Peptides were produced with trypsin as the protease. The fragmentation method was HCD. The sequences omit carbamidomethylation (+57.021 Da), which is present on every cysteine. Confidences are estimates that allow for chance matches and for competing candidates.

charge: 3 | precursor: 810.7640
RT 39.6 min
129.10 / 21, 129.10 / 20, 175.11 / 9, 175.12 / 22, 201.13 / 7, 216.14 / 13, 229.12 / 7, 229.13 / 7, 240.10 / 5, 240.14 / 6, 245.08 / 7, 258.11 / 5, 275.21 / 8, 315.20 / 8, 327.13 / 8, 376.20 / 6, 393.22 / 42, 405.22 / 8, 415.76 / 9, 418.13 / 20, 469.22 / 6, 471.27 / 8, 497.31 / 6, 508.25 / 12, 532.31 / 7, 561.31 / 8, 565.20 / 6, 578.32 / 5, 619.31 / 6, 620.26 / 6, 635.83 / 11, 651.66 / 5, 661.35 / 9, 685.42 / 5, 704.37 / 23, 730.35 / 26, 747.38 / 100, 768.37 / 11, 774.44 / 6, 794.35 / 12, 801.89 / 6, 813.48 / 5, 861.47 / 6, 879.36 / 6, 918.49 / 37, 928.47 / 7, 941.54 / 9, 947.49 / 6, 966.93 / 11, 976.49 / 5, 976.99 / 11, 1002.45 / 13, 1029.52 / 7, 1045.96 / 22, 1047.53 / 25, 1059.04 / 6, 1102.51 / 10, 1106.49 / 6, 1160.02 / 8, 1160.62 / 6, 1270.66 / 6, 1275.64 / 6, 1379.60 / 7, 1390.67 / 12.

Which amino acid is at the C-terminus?
The residue is lysine (K).

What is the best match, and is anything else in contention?
SKVKLEQQVDDLEGSLEQEKK (confidence 99%)

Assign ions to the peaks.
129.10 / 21 ?, 129.10 / 20 ?, 175.11 / 9 ?, 175.12 / 22 ?, 201.13 / 7 ?, 216.14 / 13 b2, 229.12 / 7 ?, 229.13 / 7 ?, 240.10 / 5 ?, 240.14 / 6 ?, 245.08 / 7 ?, 258.11 / 5 ?, 275.21 / 8 y2, 315.20 / 8 b3, 327.13 / 8 ?, 376.20 / 6 ?, 393.22 / 42 ?, 405.22 / 8 ?, 415.76 / 9 ?, 418.13 / 20 ?, 469.22 / 6 ?, 471.27 / 8 b8^2+, 497.31 / 6 ?, 508.25 / 12 ?, 532.31 / 7 y4, 561.31 / 8 ?, 565.20 / 6 ?, 578.32 / 5 b10^2+, 619.31 / 6 ?, 620.26 / 6 ?, 635.83 / 11 b11^2+, 651.66 / 5 ?, 661.35 / 9 y5, 685.42 / 5 b6, 704.37 / 23 ?, 730.35 / 26 ?, 747.38 / 100 ?, 768.37 / 11 ?, 774.44 / 6 y6, 794.35 / 12 ?, 801.89 / 6 ?, 813.48 / 5 b7, 861.47 / 6 y7, 879.36 / 6 ?, 918.49 / 37 y8, 928.47 / 7 ?, 941.54 / 9 b8, 947.49 / 6 ?, 966.93 / 11 ?, 976.49 / 5 ?, 976.99 / 11 ?, 1002.45 / 13 ?, 1029.52 / 7 y9-H2O, 1045.96 / 22 ?, 1047.53 / 25 y9, 1059.04 / 6 ?, 1102.51 / 10 ?, 1106.49 / 6 ?, 1160.02 / 8 ?, 1160.62 / 6 y10, 1270.66 / 6 b11, 1275.64 / 6 y11, 1379.60 / 7 ?, 1390.67 / 12 y12.

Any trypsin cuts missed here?
Uncut after K2, K4 and K20; total 3.

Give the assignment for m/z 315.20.
It is b3 at m/z 315.20: the first 3 residues (SKV), charge 1+.